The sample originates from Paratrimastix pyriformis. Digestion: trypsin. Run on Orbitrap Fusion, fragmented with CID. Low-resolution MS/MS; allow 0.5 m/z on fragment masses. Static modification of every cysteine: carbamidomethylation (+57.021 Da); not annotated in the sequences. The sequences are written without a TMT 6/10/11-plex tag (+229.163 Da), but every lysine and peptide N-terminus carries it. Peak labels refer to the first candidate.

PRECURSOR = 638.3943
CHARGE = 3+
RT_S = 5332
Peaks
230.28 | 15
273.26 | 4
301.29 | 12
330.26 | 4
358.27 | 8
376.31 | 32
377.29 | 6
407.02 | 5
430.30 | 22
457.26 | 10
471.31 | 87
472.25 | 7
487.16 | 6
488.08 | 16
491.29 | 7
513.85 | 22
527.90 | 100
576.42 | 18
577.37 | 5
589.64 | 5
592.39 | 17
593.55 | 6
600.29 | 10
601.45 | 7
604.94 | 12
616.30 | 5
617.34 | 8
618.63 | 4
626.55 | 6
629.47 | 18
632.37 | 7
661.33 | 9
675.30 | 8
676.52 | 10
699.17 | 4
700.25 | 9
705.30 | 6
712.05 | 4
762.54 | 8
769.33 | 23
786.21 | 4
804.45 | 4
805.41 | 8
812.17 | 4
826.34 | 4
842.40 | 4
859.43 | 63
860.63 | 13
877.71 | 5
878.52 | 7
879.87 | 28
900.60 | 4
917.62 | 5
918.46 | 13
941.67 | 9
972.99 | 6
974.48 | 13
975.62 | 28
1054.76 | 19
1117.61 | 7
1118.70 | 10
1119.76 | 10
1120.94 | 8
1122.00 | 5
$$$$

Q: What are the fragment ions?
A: 358.27 [y1-H2O], 376.31 [y1], 377.29 [y1 isotope], 407.02 [b4^2], 430.30 [y6^2], 471.31 [b5^2], 491.29 [y2], 527.90 [b6^2], 576.42 [b7^2], 592.39 [y3], 593.55 [y3 isotope], 604.94 [b8^2], 661.33 [b9^2], 712.05 [b10^2], 762.54 [y5], 769.33 [b11^2], 859.43 [y6], 860.63 [y6 isotope], 941.67 [b5], 1054.76 [b6]

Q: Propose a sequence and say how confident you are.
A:
1. KGPAEIPGLTDK, 99%